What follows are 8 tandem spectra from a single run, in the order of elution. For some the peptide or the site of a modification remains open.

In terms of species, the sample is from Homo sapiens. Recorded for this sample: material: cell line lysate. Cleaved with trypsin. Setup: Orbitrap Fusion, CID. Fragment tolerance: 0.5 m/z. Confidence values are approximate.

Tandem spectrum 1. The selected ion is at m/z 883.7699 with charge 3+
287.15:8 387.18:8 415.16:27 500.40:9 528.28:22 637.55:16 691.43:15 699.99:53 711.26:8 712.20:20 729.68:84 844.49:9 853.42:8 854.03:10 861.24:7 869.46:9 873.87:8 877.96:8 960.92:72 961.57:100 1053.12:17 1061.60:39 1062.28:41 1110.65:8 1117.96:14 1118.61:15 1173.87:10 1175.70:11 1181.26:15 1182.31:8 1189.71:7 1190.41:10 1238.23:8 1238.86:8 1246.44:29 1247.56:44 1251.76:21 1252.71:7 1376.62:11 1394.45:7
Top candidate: no reliable match

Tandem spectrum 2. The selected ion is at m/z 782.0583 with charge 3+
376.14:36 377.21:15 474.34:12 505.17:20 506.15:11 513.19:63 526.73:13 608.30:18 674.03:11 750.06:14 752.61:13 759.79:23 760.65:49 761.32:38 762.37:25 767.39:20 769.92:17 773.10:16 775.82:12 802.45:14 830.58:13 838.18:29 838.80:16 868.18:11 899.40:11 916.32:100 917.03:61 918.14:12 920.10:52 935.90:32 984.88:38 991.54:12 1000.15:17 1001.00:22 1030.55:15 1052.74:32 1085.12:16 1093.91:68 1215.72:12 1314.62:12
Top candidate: [TMT6plex]-DEPSVAAMVYPFTGDHK[TMT6plex] + a sodium ion in place of a proton (+21.982 Da) (site open)
P(correct): 0.90
Explained peaks: 376.14: y1, 513.19: y2, 1052.74: y7, 526.73: y7++, 1215.72: y8, 608.30: y8++, 1314.62: y9, 935.90: y15++, 474.34: b2, 899.40: b7, 1030.55: b8, 916.32: b15++, 984.88: b16++, 750.06: y11-H2O++, 991.54: y16-H2O++, 759.79: b12-H2O++, 838.80: b14-H2O++

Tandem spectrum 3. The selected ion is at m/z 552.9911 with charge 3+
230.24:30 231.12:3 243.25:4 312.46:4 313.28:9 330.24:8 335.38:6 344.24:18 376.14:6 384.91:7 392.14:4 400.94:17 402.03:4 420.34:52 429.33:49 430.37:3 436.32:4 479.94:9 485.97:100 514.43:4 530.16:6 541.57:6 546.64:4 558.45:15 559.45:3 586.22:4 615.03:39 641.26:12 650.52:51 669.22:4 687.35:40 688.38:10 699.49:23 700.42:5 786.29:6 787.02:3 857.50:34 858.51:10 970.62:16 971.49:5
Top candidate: [TMT6plex]-ENLISALEE[Dehydrated]AK[TMT6plex]
P(correct): 0.35
Close rivals: [TMT6plex]-ENLISALE[Dehydrated]EAK[TMT6plex], probability 0.25
Same sequence; the site is what is uncertain.
Explained peaks under the best match: 376.14: y1, 558.45: y3, 687.35: y4, 344.24: y4++, 400.94: y5++, 436.32: y6++, 479.94: y7++, 586.22: b3, 699.49: b4, 786.29: b5, 857.50: b6, 970.62: b7, 485.97: b7++, 384.91: b5-H2O++, 420.34: b6-H2O++, 429.33: b6++ or y2-H2O, 641.26: b10++ or y10-H2O++, 559.45: y3 iso1, 688.38: y4 iso1, 700.42: b4 iso1, 858.51: b6 iso1, 971.49: b7 iso1

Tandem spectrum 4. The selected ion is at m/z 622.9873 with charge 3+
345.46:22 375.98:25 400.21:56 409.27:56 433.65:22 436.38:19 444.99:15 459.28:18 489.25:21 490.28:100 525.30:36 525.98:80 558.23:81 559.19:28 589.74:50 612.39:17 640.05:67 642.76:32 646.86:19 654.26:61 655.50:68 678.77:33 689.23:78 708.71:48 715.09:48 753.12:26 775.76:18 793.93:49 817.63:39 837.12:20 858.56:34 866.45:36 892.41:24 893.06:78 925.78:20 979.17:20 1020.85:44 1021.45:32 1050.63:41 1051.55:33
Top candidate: [TMT6plex]-EMDNFLAQME[Dehydrated]AK[TMT6plex]
P(correct): 0.90
Share of listed intensity explained: 42% | Backbone bonds with an ion: 5 of 11 | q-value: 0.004
Explained peaks: 558.23: y3, 345.46: y4++, 817.63: y5, 444.99: y6++, 866.45: b5, 1050.63: b7, 525.98: b7++, 589.74: b8++, 655.50: b9++, 490.28: b2 or b6++, 689.23: y4 or y10++, 559.19: y3 iso1, 1051.55: b7 iso1

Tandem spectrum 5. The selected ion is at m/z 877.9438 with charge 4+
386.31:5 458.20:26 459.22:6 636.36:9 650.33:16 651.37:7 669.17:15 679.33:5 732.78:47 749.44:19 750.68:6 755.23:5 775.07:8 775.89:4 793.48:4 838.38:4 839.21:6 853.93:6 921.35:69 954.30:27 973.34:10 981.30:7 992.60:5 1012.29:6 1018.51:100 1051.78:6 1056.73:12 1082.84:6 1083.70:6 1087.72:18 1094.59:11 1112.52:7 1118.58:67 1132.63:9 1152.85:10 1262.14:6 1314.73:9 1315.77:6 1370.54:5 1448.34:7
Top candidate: unknown

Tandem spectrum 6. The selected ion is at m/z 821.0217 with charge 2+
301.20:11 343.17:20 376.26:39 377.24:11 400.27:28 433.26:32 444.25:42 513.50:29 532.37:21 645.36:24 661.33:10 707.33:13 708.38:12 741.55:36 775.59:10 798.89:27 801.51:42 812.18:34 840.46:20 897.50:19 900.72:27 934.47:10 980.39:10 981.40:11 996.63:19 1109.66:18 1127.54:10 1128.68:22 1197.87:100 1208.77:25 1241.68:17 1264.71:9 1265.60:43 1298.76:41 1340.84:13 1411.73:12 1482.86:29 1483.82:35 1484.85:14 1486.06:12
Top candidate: [TMT6plex]-ITPAEVGVLVGK[TMT6plex]
P(correct): 0.99
Share of listed intensity explained: 64% | Backbone bonds with an ion: 9 of 11 | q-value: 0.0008 | Peptide ends: one end was not made by the enzyme
Explained peaks: 376.26: y1, 433.26: y2, 532.37: y3, 645.36: y4, 801.51: y6, 900.72: y7, 1197.87: y10, 1298.76: y11, 343.17: b1, 444.25: b2, 741.55: b5, 840.46: b6, 897.50: b7, 996.63: b8, 1109.66: b9, 1208.77: b10, 1265.60: b11, 812.18: prec-H2O++, 377.24: y1 iso1

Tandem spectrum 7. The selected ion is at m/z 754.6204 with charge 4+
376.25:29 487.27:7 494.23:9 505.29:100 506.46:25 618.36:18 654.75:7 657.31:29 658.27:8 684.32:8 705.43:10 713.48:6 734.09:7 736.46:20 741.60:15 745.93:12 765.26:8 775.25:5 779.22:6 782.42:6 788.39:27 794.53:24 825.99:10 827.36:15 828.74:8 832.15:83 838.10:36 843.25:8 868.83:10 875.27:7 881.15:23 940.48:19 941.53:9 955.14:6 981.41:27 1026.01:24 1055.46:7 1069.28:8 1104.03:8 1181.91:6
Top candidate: [TMT6plex]-LC[Trioxidation]YVALDFEQEM[Oxidation]ATAASSSSLEK[TMT6plex]
P(correct): 0.85
Share of listed intensity explained: 44% | Backbone bonds with an ion: 12 of 22
Explained peaks: 376.25: y1, 505.29: y2, 618.36: y3, 705.43: y4, 843.25: y14++, 494.23: b2, 657.31: b3, 827.36: b5, 940.48: b6, 1055.46: b7, 868.83: b12++, 1069.28: b17++, 487.27: y2-H2O, 506.46: y2 iso1, 658.27: b3 iso1, 941.53: b6 iso1

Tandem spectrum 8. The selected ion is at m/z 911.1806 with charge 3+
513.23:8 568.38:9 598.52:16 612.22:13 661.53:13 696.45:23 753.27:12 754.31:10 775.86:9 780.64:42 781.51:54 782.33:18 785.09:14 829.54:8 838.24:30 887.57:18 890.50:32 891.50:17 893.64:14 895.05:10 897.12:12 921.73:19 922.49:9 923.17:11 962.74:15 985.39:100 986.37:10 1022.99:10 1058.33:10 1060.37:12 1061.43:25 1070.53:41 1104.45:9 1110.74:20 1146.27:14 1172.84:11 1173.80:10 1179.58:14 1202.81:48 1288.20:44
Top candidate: unidentified